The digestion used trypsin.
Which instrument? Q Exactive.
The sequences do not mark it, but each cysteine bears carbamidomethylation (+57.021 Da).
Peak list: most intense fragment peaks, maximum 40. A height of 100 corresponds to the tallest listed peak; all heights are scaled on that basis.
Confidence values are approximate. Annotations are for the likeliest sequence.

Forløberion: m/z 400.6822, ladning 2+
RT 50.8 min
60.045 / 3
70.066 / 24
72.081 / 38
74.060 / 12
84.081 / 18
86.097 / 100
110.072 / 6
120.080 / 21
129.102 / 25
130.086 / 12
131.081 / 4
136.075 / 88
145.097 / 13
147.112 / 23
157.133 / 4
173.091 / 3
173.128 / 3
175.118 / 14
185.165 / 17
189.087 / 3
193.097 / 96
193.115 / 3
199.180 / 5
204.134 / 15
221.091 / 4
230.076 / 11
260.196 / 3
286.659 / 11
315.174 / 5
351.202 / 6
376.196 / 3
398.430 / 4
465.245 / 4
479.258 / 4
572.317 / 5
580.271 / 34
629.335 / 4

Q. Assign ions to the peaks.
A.
y1 147.112
y2 204.134
y3 351.202
y4 465.245
y5 580.271
b2 221.091
y1-H2O 129.102
y1-NH3 130.086
a2 193.097
internal-DN 230.076
immonium K-NH3 84.081
immonium F 120.080
immonium Y 136.075

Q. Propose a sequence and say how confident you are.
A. GYDNFGK
ID confidence: high

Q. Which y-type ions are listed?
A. y1, y2, y3, y4 and y5.

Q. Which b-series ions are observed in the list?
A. b2.

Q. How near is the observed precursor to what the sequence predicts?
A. Against the calculated m/z of 400.6823, the error is -0.3 ppm.

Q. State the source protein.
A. FAS1 domain-containing protein (THAPSDRAFT_bd1820, B8LEA0, Thalassiosira pseudonana), residues 135 to 141.